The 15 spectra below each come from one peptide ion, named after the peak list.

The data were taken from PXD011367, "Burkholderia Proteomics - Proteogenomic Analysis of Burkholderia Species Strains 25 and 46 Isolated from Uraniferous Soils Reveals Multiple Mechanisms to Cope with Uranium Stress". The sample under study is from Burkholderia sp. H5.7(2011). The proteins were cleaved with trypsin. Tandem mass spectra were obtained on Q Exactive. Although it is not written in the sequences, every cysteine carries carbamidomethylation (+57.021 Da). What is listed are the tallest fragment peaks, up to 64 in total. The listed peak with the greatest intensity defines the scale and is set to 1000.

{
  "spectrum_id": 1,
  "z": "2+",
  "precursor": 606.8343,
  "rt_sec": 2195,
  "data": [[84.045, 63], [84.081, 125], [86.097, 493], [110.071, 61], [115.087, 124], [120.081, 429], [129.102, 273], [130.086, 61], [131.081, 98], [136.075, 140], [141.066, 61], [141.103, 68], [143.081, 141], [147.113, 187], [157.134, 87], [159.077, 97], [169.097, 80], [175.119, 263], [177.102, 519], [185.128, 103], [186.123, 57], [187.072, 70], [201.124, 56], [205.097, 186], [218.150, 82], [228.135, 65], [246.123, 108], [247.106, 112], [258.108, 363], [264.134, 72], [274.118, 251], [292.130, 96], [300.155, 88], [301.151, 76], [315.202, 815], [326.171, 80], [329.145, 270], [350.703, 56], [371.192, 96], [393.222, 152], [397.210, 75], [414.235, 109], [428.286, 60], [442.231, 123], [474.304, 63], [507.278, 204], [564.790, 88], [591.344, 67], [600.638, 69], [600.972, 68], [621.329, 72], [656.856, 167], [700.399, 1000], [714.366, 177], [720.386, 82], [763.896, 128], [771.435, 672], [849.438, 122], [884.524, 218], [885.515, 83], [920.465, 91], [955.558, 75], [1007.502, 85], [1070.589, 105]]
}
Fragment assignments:
imm E-H2O: 84.045
imm L/I: 86.097
a2: 115.087
b2: 143.081
y1: 175.119
b3: 258.108
int(DAL): 300.155
a4: 301.151
b4: 329.145
y6++: 350.703
int(ADAL): 371.192
a5: 414.235
b5: 442.231
y4: 474.304
y6: 700.399
y7: 771.435
y8: 884.524
y9: 955.558
y10: 1070.589
Leading candidate: AADALAPESVLR
Posterior probability: 99%

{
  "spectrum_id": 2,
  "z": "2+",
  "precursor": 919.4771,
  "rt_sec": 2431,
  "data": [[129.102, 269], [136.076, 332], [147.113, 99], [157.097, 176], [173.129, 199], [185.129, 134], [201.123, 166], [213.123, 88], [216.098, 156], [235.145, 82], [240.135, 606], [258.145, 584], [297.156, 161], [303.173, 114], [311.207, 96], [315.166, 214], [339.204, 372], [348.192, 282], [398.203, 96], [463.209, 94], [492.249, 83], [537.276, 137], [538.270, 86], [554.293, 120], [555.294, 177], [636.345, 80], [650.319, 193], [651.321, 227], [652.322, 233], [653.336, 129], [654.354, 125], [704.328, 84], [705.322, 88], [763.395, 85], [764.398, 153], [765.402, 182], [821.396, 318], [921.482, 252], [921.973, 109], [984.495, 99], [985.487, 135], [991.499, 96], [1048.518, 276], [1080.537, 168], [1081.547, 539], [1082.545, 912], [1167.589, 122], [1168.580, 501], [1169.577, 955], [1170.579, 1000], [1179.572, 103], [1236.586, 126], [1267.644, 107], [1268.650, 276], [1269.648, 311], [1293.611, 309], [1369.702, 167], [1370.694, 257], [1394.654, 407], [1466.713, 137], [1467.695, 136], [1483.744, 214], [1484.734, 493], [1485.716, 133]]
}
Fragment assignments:
a2: 129.102
imm Y: 136.076
y1: 147.113
b2: 157.097
b3-H2O: 240.135
b3: 258.145
int(TVN-H2O): 297.156
int(TVN): 315.166
b4-H2O: 339.204
y4: 492.249
b6-H2O: 554.293
y6: 650.319
b7-NH3: 654.354
y7: 763.395
y10: 1080.537
y11: 1167.589
Leading candidate: GVTVNTVSPGYIGTDMVK
Posterior probability: 90%

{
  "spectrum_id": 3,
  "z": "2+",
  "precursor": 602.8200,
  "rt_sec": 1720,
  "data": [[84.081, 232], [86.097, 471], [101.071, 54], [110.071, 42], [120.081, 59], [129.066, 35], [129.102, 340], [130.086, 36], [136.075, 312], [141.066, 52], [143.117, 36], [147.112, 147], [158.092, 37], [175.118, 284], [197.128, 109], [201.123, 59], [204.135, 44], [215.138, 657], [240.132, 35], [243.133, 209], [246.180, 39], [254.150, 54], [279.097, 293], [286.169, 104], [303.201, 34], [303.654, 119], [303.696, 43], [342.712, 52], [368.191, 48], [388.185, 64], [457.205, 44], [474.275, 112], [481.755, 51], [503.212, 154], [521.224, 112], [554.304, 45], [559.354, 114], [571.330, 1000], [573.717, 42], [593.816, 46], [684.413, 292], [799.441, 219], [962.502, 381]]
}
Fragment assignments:
imm K-NH3: 84.081
imm L/I: 86.097
imm Y: 136.075
y1-NH3: 158.092
y1: 175.118
a2: 215.138
b2: 243.133
int(YD): 279.097
y6++: 286.169
y7++: 342.712
b3-H2O: 388.185
y5: 474.275
y9++: 481.755
b4-H2O: 503.212
b4: 521.224
y6-NH3: 554.304
y6: 571.330
prec-H2O++: 593.816
y7: 684.413
y8: 799.441
y9: 962.502
Leading candidate: EIYDLPGGGKR
Posterior probability: 99%

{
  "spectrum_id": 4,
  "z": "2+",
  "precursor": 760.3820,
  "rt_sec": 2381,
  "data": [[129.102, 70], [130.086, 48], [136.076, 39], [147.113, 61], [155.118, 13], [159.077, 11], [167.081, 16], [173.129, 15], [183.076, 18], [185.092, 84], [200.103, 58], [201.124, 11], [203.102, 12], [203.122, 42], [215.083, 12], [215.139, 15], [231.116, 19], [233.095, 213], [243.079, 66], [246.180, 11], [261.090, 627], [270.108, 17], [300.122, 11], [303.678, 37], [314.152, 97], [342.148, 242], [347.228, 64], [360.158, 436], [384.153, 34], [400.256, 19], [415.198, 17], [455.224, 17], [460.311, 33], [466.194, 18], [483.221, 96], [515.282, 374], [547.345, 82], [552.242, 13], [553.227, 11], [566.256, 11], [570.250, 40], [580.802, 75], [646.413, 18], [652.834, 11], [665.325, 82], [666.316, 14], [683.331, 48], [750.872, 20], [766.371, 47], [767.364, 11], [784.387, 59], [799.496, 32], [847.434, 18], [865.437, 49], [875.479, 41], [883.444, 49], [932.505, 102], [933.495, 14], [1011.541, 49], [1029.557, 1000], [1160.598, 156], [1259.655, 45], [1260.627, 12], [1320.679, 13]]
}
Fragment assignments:
y1-H2O: 129.102
y1-NH3: 130.086
y1: 147.113
int(SI-CO): 173.129
int(SI): 201.124
int(MV-CO): 203.122
int(IT): 215.139
int(MV): 231.116
a2: 233.095
b2-H2O: 243.079
y2: 246.180
b2: 261.090
int(PGD): 270.108
b3-H2O: 342.148
y3: 347.228
b3: 360.158
int(PGDN): 384.153
y4: 460.311
int(PGDNV): 483.221
y10++: 515.282
y5: 547.345
int(PGDNVS): 570.250
y11++: 580.802
y6: 646.413
y8: 875.479
y9: 932.505
y10-H2O: 1011.541
y10: 1029.557
y11: 1160.598
y12: 1259.655
Leading candidate: EMVMPGDNVSITVK
Posterior probability: 99%

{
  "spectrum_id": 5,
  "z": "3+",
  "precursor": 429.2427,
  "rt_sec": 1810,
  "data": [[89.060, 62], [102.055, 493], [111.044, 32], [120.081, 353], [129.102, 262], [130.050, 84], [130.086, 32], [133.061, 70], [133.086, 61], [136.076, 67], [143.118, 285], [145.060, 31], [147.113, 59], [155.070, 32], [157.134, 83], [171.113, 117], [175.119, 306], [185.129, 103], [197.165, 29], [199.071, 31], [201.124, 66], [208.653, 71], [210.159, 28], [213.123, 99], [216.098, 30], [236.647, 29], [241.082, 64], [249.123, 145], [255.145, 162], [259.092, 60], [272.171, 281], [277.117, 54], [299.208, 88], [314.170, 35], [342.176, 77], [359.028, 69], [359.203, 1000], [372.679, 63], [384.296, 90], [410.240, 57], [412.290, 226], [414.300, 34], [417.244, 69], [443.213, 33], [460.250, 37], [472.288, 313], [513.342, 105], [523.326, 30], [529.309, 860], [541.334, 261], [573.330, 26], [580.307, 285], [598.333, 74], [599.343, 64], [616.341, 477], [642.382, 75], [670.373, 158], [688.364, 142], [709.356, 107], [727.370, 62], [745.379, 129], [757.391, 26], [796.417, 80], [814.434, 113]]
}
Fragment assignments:
imm E: 102.055
int(VA-CO): 143.118
int(SG): 145.060
int(AL-CO): 157.134
int(VA): 171.113
y1: 175.119
int(AL): 185.129
int(LS): 201.124
b2-H2O: 210.159
y4++: 236.647
int(EE-H2O): 241.082
y2-NH3: 255.145
int(EE): 259.092
y2: 272.171
b3: 299.208
int(ALE): 314.170
y3-NH3: 342.176
y3: 359.203
a4: 384.296
b4: 412.290
int(ALEE): 443.213
y4: 472.288
a5: 513.342
b5-H2O: 523.326
y5: 529.309
b5: 541.334
y6-H2O: 598.333
y6: 616.341
a6: 642.382
b6: 670.373
y7-H2O: 727.370
y7: 745.379
b8-H2O: 796.417
b8: 814.434
Leading candidate: KVALEESGLSPR
Posterior probability: 99%

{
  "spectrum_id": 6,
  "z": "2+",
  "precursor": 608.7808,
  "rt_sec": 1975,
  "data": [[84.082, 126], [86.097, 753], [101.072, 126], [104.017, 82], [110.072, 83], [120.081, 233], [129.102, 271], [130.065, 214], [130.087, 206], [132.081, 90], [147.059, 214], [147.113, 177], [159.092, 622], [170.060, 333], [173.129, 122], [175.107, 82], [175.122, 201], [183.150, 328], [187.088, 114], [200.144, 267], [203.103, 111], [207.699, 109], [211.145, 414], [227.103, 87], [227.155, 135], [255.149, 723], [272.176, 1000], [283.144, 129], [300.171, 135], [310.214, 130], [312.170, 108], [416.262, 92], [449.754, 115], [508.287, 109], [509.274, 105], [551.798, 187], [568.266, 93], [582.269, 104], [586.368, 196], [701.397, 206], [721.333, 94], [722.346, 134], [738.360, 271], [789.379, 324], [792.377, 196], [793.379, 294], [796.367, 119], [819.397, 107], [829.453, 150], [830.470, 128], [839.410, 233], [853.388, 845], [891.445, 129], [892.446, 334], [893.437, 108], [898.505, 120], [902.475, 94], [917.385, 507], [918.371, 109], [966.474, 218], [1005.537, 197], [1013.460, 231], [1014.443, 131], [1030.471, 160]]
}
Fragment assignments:
imm K-NH3: 84.082
imm L/I: 86.097
imm F: 120.081
y1-H2O: 129.102
y1-NH3: 130.087
y1: 147.113
imm W: 159.092
a2: 272.176
b2: 300.171
y4: 509.274
y7-CH4SO: 796.367
y8-CH4SO: 853.388
y8: 917.385
y9-CH4SO: 966.474
y9: 1030.471
Leading candidate: WLGGM(ox)M(ox)TNFK
Posterior probability: 90%

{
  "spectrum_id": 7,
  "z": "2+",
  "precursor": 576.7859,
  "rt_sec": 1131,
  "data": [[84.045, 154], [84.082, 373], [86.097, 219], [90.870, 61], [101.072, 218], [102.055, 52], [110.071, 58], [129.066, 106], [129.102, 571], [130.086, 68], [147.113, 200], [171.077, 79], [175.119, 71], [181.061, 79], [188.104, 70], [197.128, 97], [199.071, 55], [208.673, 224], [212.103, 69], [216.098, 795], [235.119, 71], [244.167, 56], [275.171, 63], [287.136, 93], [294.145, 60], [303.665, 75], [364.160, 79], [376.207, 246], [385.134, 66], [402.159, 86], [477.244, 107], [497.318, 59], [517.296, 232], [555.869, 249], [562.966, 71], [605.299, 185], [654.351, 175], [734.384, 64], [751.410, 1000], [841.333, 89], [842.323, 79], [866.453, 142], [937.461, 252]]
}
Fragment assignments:
imm E-H2O: 84.045
imm K-NH3: 84.082
imm L/I: 86.097
imm Q: 101.072
imm E: 102.055
imm H: 110.071
y1-H2O: 129.102
y1-NH3: 130.086
y1: 147.113
a2: 188.104
b2-NH3: 199.071
b2: 216.098
int(PH): 235.119
y2: 275.171
b3: 287.136
int(PHE): 364.160
y6++: 376.207
b4-NH3: 385.134
b4: 402.159
int(PHEL): 477.244
y4: 517.296
int(PHELQ): 605.299
y5: 654.351
y6-NH3: 734.384
y6: 751.410
y7: 866.453
y8: 937.461
Leading candidate: TNADPHELQK
Posterior probability: 99%

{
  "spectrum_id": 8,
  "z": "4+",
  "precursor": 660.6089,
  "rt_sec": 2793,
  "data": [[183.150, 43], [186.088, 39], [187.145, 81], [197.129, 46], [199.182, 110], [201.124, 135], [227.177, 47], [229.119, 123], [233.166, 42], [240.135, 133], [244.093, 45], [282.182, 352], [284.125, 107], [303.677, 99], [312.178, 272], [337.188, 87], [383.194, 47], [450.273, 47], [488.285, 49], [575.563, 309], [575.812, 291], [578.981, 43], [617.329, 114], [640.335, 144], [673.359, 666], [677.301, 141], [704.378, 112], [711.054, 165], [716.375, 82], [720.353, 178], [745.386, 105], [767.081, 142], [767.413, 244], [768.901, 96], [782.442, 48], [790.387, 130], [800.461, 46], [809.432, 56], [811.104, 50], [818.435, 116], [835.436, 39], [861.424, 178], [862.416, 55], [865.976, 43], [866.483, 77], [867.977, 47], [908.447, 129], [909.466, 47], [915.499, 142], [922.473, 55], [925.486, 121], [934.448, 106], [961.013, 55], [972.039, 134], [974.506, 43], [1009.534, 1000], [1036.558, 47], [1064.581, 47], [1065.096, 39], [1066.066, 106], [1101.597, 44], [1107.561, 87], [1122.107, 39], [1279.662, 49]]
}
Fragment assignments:
int(VE-CO): 201.124
int(VE): 229.119
int(APA): 240.135
int(PAL): 282.182
int(PAD): 284.125
int(APAP): 337.188
int(PADV): 383.194
int(PAPAL): 450.273
y4: 488.285
y15+++: 578.981
y5: 617.329
y11++: 640.335
y18+++: 673.359
y12++: 704.378
y19+++: 711.054
y6: 745.386
y21+++: 767.081
y21+++ M+1: 767.413
y13++: 768.901
y14-H2O++: 809.432
y14++: 818.435
b18++: 866.483
y15++: 867.977
y7: 908.447
y16++: 925.486
y17++: 961.013
y18++: 1009.534
y8: 1036.558
y19++: 1066.066
y20++: 1101.597
y9: 1107.561
y11: 1279.662
Leading candidate: TAPAPALPADVVEKTAAKYQEALER
Posterior probability: 99%

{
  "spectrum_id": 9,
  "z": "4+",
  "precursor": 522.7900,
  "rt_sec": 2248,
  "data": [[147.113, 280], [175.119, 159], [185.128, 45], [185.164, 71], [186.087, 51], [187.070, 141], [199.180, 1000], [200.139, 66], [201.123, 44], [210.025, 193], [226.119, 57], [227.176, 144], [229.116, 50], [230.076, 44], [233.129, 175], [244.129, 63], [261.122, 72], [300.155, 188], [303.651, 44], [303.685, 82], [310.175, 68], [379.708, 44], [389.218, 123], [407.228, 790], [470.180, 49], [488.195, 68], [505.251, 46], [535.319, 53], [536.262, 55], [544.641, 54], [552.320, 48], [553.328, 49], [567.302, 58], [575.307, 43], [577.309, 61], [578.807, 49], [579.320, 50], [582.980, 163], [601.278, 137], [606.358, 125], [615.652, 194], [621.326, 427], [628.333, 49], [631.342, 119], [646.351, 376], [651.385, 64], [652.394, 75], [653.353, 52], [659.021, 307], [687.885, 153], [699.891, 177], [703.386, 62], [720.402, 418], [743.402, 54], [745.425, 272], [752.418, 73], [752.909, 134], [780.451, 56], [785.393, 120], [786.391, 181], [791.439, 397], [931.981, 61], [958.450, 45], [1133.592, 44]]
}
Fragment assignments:
y1: 147.113
int(LA): 185.128
int(AN): 186.087
a2: 199.180
int(AK): 200.139
int(ID-CO): 201.123
b2: 227.176
int(ID): 229.116
int(DN): 230.076
int(PY-CO): 233.129
int(DK): 244.129
int(PY): 261.122
y5++: 303.685
y2: 310.175
y3-H2O: 389.218
y3: 407.228
int(DDKE): 488.195
y4: 535.319
y14+++: 544.641
y10++: 567.302
y15+++: 582.980
y5: 606.358
y16+++: 621.326
y11++: 631.342
y17+++: 659.021
y12++: 687.885
y6-NH3: 703.386
y6: 720.402
y13-H2O++: 743.402
y13++: 752.418
y7: 791.439
y10: 1133.592
Leading candidate: IIDDKELKDNLANAKPYK
Posterior probability: 99%

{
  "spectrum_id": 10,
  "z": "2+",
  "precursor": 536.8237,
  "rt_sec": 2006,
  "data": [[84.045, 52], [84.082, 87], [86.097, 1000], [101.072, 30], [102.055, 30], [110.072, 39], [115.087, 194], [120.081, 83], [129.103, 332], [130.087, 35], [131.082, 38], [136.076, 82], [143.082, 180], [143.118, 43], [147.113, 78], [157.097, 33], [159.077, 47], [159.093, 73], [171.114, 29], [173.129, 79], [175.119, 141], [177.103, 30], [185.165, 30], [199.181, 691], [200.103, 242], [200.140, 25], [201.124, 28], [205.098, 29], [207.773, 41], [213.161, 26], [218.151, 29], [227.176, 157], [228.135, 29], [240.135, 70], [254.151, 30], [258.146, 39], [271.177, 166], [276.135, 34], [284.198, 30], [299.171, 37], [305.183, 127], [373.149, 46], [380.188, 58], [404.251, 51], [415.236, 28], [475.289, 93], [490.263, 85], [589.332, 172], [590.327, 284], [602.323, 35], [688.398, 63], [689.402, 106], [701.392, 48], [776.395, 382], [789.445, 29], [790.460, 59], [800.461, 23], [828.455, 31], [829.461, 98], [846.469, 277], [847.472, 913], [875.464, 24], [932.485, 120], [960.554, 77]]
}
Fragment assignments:
imm E-H2O: 84.045
imm L/I: 86.097
imm E: 102.055
y1: 175.119
a2: 199.181
b2: 227.176
int(GTV-H2O): 240.135
int(GTV): 258.146
b3: 284.198
y4: 490.263
y5: 589.332
y6: 688.398
y7: 789.445
y8-H2O: 828.455
y8: 846.469
Leading candidate: LIGTVVSVER
Posterior probability: 99%

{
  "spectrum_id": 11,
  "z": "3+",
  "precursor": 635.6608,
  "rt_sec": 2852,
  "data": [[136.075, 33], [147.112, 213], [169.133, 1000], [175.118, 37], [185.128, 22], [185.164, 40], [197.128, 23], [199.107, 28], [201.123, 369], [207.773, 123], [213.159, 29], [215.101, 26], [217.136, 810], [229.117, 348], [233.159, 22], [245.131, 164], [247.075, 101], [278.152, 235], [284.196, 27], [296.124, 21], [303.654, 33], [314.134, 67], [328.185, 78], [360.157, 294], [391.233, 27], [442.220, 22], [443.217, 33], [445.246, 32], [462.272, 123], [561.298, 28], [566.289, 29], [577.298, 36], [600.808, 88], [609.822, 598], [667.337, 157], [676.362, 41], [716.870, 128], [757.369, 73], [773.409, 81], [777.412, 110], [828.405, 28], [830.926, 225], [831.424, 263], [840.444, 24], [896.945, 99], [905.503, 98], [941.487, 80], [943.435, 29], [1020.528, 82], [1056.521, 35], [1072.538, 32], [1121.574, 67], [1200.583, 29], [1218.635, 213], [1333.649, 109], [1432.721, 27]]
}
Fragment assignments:
y1: 147.112
int(AL): 185.128
int(IV-CO): 185.164
int(PT): 199.107
int(TV): 201.123
int(IV): 213.159
int(VD): 215.101
a2: 217.136
int(DI): 229.117
b2: 245.131
int(MD): 247.075
y2: 278.152
int(DPT-H2O): 296.124
int(DPT): 314.134
int(DIV): 328.185
b3: 360.157
y3: 391.233
y4-NH3: 445.246
y4: 462.272
y10++: 561.298
y5: 577.298
y11-H2O++: 600.808
y11++: 609.822
y12++: 667.337
y6: 676.362
y13++: 716.870
y14++: 773.409
y7: 777.412
y15++: 830.926
y15++ M+1: 831.424
y8: 905.503
y9: 1020.528
y10: 1121.574
y11: 1218.635
y12: 1333.649
y13: 1432.721
Leading candidate: LMDIVDPTDKTVDALMK
Posterior probability: 99%

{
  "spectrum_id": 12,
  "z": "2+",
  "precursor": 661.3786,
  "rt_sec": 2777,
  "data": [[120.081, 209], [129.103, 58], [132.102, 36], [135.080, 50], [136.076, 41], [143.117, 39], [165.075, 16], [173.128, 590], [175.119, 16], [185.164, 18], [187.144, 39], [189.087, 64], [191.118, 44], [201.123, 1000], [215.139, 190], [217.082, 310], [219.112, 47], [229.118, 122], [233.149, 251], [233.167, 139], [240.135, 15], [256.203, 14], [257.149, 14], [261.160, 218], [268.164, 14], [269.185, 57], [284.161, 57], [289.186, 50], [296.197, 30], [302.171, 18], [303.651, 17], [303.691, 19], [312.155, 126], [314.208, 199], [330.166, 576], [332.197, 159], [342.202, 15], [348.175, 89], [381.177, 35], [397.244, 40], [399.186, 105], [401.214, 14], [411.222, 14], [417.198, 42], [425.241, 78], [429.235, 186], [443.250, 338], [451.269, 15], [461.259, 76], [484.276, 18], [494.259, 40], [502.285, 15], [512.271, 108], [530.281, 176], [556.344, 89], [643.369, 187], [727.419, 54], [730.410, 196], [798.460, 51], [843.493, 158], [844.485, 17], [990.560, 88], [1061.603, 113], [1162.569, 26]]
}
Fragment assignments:
imm F: 120.081
y1-H2O: 129.103
imm Y: 136.076
y2-NH3: 201.123
a2: 233.167
b2: 261.160
int(PAV): 268.164
y3: 289.186
b3: 332.197
y6: 556.344
y10: 990.560
y11: 1061.603
Leading candidate: FLAYLASPAVAAK
Posterior probability: 90%

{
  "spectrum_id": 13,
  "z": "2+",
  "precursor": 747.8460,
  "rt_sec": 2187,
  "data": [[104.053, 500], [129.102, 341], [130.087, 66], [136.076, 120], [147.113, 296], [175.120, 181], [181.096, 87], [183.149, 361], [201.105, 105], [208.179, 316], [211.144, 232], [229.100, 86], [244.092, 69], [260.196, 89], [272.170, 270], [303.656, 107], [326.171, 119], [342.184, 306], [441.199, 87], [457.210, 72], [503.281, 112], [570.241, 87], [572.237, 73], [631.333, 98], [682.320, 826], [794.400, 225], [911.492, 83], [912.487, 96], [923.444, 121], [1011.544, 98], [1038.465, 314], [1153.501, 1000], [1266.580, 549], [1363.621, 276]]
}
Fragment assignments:
imm M: 104.053
y1-H2O: 129.102
y1-NH3: 130.087
imm Y: 136.076
y1: 147.113
int(PL-CO): 183.149
a2: 201.105
int(PL): 211.144
b2: 229.100
int(QD): 244.092
y2: 260.196
int(PLD): 326.171
b3: 342.184
int(PLDD): 441.199
b4: 457.210
y4: 503.281
int(PLDDE): 570.241
b5: 572.237
y5: 631.333
y11++: 682.320
y6: 794.400
y7: 923.444
y8: 1038.465
y9: 1153.501
y10: 1266.580
Leading candidate: MPLDDEYQDQLK
Posterior probability: 99%

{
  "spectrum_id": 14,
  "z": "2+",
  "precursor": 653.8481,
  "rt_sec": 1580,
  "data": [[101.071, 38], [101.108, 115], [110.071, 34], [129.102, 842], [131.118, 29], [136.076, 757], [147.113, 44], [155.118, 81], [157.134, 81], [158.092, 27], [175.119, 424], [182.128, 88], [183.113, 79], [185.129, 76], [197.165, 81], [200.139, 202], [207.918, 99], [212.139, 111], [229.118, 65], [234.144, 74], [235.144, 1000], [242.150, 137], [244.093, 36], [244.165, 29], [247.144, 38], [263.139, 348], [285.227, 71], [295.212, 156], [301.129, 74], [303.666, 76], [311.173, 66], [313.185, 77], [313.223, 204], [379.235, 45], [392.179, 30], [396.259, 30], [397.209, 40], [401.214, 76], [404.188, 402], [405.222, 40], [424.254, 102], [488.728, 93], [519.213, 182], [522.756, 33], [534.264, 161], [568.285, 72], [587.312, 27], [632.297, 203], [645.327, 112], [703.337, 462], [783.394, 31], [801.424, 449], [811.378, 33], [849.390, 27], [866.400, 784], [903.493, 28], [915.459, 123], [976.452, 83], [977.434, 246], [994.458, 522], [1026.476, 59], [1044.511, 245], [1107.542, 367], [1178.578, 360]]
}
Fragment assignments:
imm Q: 101.071
a1: 101.108
imm Y: 136.076
int(AI-CO): 157.134
y1-NH3: 158.092
y1: 175.119
b2-H2O: 182.128
b2-NH3: 183.113
int(AI): 185.129
b2: 200.139
int(ID): 229.118
int(IQ): 242.150
a3: 285.227
b3-H2O: 295.212
int(AIQ): 313.185
b3: 313.223
y3: 404.188
b4-NH3: 424.254
y8-H2O++: 488.728
y4: 519.213
b5-NH3: 587.312
y5: 632.297
prec-NH3++: 645.327
y6: 703.337
y7: 866.400
b8: 903.493
y8-H2O: 976.452
y8-NH3: 977.434
y8: 994.458
y9: 1107.542
y10: 1178.578
Leading candidate: KAIQYAIDNDR
Posterior probability: 90%

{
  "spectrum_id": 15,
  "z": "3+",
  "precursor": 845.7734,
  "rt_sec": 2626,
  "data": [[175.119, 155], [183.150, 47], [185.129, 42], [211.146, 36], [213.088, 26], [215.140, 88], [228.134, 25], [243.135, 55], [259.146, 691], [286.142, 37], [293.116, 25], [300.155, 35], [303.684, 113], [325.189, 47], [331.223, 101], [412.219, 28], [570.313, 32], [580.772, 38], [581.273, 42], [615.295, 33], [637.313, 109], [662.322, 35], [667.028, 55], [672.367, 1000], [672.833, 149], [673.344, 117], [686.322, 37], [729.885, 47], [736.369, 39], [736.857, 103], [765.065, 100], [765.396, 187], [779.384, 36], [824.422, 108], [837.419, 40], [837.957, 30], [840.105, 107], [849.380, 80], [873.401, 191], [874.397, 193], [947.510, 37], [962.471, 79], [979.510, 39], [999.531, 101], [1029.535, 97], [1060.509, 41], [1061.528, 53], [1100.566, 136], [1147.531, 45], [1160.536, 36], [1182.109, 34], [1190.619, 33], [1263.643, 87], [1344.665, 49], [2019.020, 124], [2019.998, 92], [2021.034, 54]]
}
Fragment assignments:
y1: 175.119
a2: 215.140
b2: 243.135
y4++: 259.146
y2: 331.223
b10++: 580.772
b10++ M+1: 581.273
b11++: 637.313
b12++: 672.833
y6-NH3: 686.322
y20+++: 765.065
y20+++ M+1: 765.396
prec-NH3+++: 840.105
y7-NH3: 849.380
y8-NH3: 962.471
y8: 979.510
y18-NH3++: 999.531
y9-NH3: 1061.528
b10: 1160.536
b12: 1344.665
b18: 2019.020
Leading candidate: LEYDPNRSANIALVLYADGERR
Posterior probability: 90%